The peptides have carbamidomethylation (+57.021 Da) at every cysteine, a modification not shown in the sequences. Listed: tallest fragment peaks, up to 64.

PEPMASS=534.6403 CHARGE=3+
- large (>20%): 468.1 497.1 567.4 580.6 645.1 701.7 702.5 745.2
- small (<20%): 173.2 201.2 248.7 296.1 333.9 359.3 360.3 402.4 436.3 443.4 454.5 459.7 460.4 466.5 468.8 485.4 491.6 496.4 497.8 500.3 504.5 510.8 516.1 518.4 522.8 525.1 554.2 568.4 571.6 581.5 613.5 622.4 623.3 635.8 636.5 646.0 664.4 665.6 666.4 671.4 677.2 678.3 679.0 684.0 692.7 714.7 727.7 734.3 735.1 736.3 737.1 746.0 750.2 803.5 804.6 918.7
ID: ISIEEVKHVAHLAR
Estimated confidence: 0.99
Modifications: none; Monoisotopic mass: 1600.9049 Da; Cleavages seen: 12 of 13; Protein: Glutamyl-tRNA(Gln) amidotransferase subunit C (gatC, O06492); Location: 4-17; Neutral mass: 1600.899 Da
Identified fragments: 359.3 -> y3, 496.4 -> y4, 567.4 -> y5, 666.4 -> y6, 803.5 -> y7, 402.4 -> y7^2, 466.5 -> y8^2, 516.1 -> y9^2, 580.6 -> y10^2, 645.1 -> y11^2, 701.7 -> y12^2, 468.1 -> y12^3, 745.2 -> y13^2, 497.1 -> y13^3, 201.2 -> b2, 443.4 -> b4, 671.4 -> b6, 468.8 -> b8^2, 518.4 -> b9^2, 622.4 -> b11^2, 679.0 -> b12^2, 173.2 -> a2, 568.4 -> y5 iso1, 804.6 -> y7 iso1

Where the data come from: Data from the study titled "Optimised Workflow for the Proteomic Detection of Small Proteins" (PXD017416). Sample source (organism): Bacillus subtilis subsp. subtilis str. 168. The sample: strain: 168 trp+; material: cells (intracellular proteins); extract: Arg-C digest; method: LTQ Orbitrap Elite, CID. Ions fragmented via CID. Fragment m/z values are accurate only to about 0.5.